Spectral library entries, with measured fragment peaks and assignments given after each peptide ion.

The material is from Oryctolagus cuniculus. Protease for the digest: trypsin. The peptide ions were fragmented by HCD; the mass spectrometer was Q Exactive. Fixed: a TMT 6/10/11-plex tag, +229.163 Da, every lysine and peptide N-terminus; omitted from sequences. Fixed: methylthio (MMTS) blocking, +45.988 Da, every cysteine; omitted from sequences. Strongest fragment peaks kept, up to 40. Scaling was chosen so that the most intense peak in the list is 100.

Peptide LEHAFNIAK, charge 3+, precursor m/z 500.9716
102.055	3	E immonium
110.072	100	H immonium
120.081	33	F immonium
153.102	6	?
175.119	3	?
191.118	3	?
200.139	5	?
201.106	6	?
217.097	3	?
229.101	2	?
230.170	25	tag ion
248.181	5	?
262.119	6	internal FN
291.184	23	?
296.176	3	b3-H2O++
304.680	4	?
305.181	81	b3++
315.259	6	a1
326.702	4	?
340.700	21	b4++
343.254	9	b1
376.275	21	y1
400.236	5	?
444.302	7	a2
447.312	45	y2
448.744	4	?
457.297	3	?
471.255	4	b6++
471.293	3	?
472.297	63	b2
560.397	11	y3
570.381	2	?
581.360	8	a3
609.356	23	b3
652.399	2	a4
657.413	3	y4-NH3
672.379	2	?
674.440	9	y4
680.391	8	b4
821.506	4	y5
Conf.: 0.99

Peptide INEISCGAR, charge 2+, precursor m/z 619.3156
101.071	6	?
110.071	15	?
112.087	14	R-NH3 immonium
114.066	7	?
115.087	8	?
116.071	12	?
122.009	7	?
157.108	5	y1-H2O
158.092	33	y1-NH3
175.119	71	y1
188.159	9	?
214.082	5	?
229.129	9	y2-NH3
230.170	100	tag ion
244.092	17	internal NE
286.150	12	y3-NH3
294.057	6	internal SCG
303.177	10	y3
315.259	27	a1
343.254	18	b1
357.176	7	internal NEI
393.261	5	?
457.296	14	b2
522.176	5	y5-NH3
539.206	11	y5
558.345	10	a3
579.327	5	?
586.339	38	b3
652.290	18	y6
699.422	13	b4
768.443	8	b5-H2O
786.453	14	b5
895.370	22	y8
992.472	8	b7
1063.490	7	?
1065.483	6	?
1079.494	7	?
1080.495	28	?
1081.495	30	?
1083.503	23	?
Conf.: 0.99

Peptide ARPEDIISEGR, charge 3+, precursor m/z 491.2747
102.055	16	E immonium
112.087	29	R-NH3 immonium
115.087	26	?
116.071	14	?
158.092	34	y1-NH3
172.108	9	?
173.092	10	?
175.119	39	y1
189.087	8	?
199.107	8	?
215.114	27	y2-NH3
229.158	14	b2++
230.170	29	tag ion
232.140	69	y2
301.207	12	b1
326.144	10	?
328.207	18	?
342.130	20	internal PED
342.205	20	b4++
345.197	8	?
363.727	26	?
399.719	100	b5++
440.281	44	b2-NH3
448.214	56	y4
455.767	9	?
456.262	13	b6++
498.804	19	?
512.802	16	b7++
542.321	9	?
556.318	12	b8++
561.298	36	y5
564.877	12	?
620.838	13	b9++
641.304	9	?
657.343	8	?
657.841	19	?
674.382	38	y6
781.403	27	b5-NH3
789.409	14	y7
1015.501	12	y9
Conf.: 0.99